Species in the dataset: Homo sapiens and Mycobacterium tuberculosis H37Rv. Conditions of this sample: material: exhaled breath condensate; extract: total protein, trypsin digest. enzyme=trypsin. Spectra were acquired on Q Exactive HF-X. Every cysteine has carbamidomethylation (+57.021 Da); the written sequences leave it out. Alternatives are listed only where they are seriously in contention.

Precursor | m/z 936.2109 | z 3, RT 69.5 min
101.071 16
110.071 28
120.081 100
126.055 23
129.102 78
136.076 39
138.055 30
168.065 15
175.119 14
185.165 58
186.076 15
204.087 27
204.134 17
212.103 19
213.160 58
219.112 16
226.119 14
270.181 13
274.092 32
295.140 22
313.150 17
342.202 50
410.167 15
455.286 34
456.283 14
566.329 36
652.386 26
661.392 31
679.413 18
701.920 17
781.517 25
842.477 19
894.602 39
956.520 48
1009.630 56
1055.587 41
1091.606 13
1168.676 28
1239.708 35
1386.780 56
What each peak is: 120.081: imm. F; 129.102: y1-H2O; 136.076: imm. Y; 185.165: a2; 204.134: y2; 212.103: internal PN; 213.160: b2; 219.112: internal FA; 295.140: internal PNT-H2O; 313.150: internal PNT; 342.202: b3; 455.286: b4; 456.283: internal KVLD; 566.329: y5; 652.386: b12-H2O 2+; 661.392: b12 2+; 679.413: y6; 701.920: b13-H2O 2+; 781.517: b7; 842.477: y7; 894.602: b8; 956.520: y8; 1009.630: b9; 1055.587: y9; 1168.676: y10; 1239.708: y11; 1386.780: y12
Peptide matches:
#1 IVELVKVLDPNTVFALVNYISFKGK [99%]
Modifications: none
Molecular formula: C134H216N30O35
Monoisotopic mass: 2805.6044 Da
Precursor mass error: +2.3 ppm
Cleavages seen: 16 of 24
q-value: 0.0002
Protein: Alpha-1-antiproteinase (SERPINA1, P34955)
Location: 191-215
Species: Bos taurus
Order taken from the database: I1-V2, V5-V7, P10-T12, S21-K23, G24-K25